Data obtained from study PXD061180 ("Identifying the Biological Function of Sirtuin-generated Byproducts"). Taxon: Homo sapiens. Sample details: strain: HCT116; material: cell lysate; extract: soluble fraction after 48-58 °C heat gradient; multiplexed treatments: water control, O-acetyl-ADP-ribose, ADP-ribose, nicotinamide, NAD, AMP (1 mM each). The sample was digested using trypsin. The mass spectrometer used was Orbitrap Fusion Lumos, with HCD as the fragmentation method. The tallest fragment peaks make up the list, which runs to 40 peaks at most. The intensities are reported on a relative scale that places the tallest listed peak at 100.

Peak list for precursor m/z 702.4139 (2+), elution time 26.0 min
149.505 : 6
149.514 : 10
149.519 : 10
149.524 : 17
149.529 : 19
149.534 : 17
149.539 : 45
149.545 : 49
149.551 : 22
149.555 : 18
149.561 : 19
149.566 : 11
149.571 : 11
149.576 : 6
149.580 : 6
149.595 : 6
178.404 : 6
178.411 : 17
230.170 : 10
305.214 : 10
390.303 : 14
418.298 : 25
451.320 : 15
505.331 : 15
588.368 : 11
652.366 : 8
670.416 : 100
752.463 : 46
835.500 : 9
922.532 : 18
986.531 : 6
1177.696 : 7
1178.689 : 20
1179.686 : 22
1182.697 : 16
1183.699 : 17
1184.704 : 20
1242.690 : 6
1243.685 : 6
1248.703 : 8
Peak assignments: y1 (451.32); y4 (752.46); y6 (986.53); b1 (418.30); b2 (505.33); b3 (652.37); y5-CH4SO (835.50); y6-CH4SO (922.53); b3-CH4SO (588.37); a1 (390.30); prec-CH4SO^2 (670.42); whole tag (305.21)
Candidates: {"(tmtpro)-ISM(ox)PGFK(tmtpro)": "99%"}
Mods: a TMTpro tag on the N-terminus, oxidation on M3 and a TMTpro tag on K7
Elemental formula: C52[13C]14H108N10[15N]4O16S
Mass error: -0.5 ppm
Backbone bonds with an ion: 4 of 6
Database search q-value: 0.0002
From protein: Neuroblast differentiation-associated protein AHNAK (AHNAK, Q09666)
Neutral mass: 1402.813 Da